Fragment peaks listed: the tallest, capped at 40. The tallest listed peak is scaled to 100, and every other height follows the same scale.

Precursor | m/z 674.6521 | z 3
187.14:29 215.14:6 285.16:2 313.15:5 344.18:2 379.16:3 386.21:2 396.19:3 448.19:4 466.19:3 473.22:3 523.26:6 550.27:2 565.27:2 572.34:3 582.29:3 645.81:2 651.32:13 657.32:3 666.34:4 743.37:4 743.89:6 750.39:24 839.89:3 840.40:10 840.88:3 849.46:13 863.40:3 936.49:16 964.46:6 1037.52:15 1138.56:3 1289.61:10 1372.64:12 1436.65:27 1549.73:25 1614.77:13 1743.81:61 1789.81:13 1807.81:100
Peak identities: {"187.14": "a2", "215.14": "b2", "344.18": "b3", "473.22": "b4", "565.27": "y9-H2O 2+", "839.89": "y14 2+", "1289.61": "y11", "1372.64": "y12-CH4SO", "1436.65": "y12", "1549.73": "y13", "1614.77": "y14-CH4SO", "1743.81": "y15-CH4SO", "1789.81": "y15-H2O", "1807.81": "y15"}
Plausible peptides:
1. TIEEIM[Oxidation]AADQEDESLRR (0.90)
Chemical formula: C81H136N24O34S
Monoisotopic mass: 2020.9371 Da
Error: -1.3 ppm
Intensity explained: 65%
Backbone bonds with an ion: 5 of 16
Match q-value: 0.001
Organism: Drosophila melanogaster
Measured neutral mass: 2020.934 Da
Order not shown by the fragments: T1-I2, A7-R17

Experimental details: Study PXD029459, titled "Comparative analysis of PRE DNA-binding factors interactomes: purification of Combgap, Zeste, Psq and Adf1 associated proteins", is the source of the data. Sample species: Drosophila melanogaster. Sample details: strain: S2 cells; material: nuclear extract; extract: immunoprecipitation eluate. Enzymatic digestion was performed using trypsin. Note that the instrument was Orbitrap Fusion Lumos.